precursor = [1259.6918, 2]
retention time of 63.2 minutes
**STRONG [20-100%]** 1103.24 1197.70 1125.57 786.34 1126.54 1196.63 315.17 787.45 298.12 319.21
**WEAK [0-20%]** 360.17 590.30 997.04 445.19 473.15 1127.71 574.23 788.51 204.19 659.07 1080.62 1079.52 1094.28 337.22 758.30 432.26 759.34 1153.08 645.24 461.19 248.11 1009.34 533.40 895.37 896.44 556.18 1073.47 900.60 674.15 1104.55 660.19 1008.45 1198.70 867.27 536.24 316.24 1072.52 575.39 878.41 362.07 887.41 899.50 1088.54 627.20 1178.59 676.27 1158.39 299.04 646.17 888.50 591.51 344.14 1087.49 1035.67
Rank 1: WQPDFITALHIAPELPVGTIATK
Confidence: 0.99
Mods: none
Chemical formula: C119H184N28O32
Bond coverage: 12 of 22
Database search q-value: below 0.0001
From protein: N-acetyldiaminopimelate deacetylase (ykuR, O34916)
Location: 145-167
Neutral mass: 2517.369 Da
Order taken from the database: W1-Q2, P3-F5, I6-L9, H10-I11, P13-E14, P16-V17, T22-K23
Fragment ions: 248.11 y2; 298.12 b2-17; 315.17 b2; 319.21 y3; 432.26 y4; 533.40 y5; 590.30 y6; 674.15 b5; 786.34 y8; 899.50 y9; 1072.52 b9; 1125.57 y11; 1126.54 y11+i; 1178.59 y12-18; 1196.63 y12

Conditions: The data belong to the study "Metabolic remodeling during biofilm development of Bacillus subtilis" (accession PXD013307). The sample was prepared from Bacillus subtilis subsp. subtilis NCIB 3610 = ATCC 6051 = DSM 10. Sample conditions: strain: NCIB 3610; material: pellicle biofilm cells; time: 28 h. enzyme=trypsin. The fragments were produced by HCD. MS2 resolution: low (0.5 m/z tolerance).